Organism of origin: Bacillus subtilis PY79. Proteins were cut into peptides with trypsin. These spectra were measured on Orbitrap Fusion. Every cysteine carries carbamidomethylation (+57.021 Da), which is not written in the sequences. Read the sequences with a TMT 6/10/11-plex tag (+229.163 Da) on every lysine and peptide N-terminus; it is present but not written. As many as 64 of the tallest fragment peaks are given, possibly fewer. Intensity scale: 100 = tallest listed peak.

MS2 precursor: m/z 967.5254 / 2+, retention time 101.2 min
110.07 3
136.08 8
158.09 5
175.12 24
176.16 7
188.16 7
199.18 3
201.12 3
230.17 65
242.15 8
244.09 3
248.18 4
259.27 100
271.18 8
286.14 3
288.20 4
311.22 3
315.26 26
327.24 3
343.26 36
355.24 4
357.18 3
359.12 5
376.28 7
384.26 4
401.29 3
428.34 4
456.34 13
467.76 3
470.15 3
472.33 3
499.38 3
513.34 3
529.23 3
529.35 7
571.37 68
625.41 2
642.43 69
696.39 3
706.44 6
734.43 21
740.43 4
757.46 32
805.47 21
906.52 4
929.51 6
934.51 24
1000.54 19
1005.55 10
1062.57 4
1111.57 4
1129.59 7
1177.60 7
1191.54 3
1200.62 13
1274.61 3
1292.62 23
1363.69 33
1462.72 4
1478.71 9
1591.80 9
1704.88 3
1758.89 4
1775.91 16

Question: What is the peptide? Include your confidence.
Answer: LLDYAEAGDN[+0.9840]IGALLR, 0.99

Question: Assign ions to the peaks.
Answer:
- y1, 175.12
- y2, 288.20
- y3, 401.29
- y4, 472.33
- y5, 529.35
- y6, 642.43
- y7, 757.46
- y9, 929.51
- y10, 1000.54
- y11, 1129.59
- y12, 1200.62
- y13, 1363.69
- y14, 1478.71
- y15, 1591.80
- b1, 343.26
- b2, 456.34
- b3, 571.37
- b4, 734.43
- b5, 805.47
- b6, 934.51
- b7, 1005.55
- b8, 1062.57
- b9, 1177.60
- b10, 1292.62
- b12, 1462.72
- y1-17, 158.09
- y2-17, 271.18
- y3-17, 384.26
- y6-17, 625.41
- y7-17, 740.43
- y11-18, 1111.57
- b10-18, 1274.61
- a1, 315.26
- a2, 428.34
- a4, 706.44
- a6, 906.52
- int IGA, 242.15
- int AGD, 244.09
- int N[+0.9840]IG, 286.14
- int IGAL, 355.24
- int N[+0.9840]IGA, 357.18
- int AGDN[+0.9840], 359.12
- imm. Y, 136.08
- cleaved tag, 230.17

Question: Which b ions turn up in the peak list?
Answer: b1, b2, b3, b4, b5, b6, b7, b8, b9, b10 and b12.